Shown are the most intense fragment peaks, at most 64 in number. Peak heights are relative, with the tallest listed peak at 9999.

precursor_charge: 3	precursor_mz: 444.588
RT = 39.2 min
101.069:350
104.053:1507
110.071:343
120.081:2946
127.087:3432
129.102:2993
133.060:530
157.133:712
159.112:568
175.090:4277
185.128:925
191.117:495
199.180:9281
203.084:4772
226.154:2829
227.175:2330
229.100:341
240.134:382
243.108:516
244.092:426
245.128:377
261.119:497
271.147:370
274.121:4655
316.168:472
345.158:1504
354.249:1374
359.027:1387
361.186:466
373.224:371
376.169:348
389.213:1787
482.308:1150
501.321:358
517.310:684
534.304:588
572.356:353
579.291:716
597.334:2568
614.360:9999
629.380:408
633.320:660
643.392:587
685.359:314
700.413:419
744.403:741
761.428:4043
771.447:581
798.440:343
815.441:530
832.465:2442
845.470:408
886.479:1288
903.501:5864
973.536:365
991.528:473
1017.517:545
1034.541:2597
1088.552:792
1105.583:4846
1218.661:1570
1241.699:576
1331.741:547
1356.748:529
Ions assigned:
104.053	imm. M
120.081	imm. F
133.060	y1
157.133	internal LA-28
175.090	internal AM-28
185.128	internal LA
199.180	a2
203.084	internal AM
226.154	internal PK
227.175	b2
243.108	y2-18
244.092	y2-17
245.128	internal FP
261.119	y2
274.121	internal AMA
316.168	internal LAM
345.158	internal AMAA
354.249	internal PKK
373.224	internal FPK
389.213	y3
482.308	internal PKKQ
517.310	y4
597.334	y5-17
614.360	y5
744.403	y6-17
761.428	y6
815.441	b8
832.465	y7
886.479	y8-17
903.501	y8
1017.517	y9-17
1034.541	y9
1088.552	y10-17
1105.583	y10
1218.661	y11
1331.741	precursor
Match: LLAMAAFPKKQN
Conf.: confident
Could also be: none in contention
Formula: C61H102N16O15S | Theoretical neutral mass: 1330.7431 Da | Matched intensity: 81% | Protein match: Cytochrome c oxidase subunit 7A2, mitochondrial (Cox7a2, P48771) | Protein positions: 72-83 | Species: Mus musculus | Neutral mass: 1330.742 Da

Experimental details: Sample from Mus musculus. No protease step here; the peptides were measured undigested. The mass spectrometer used for acquisition was Q Exactive.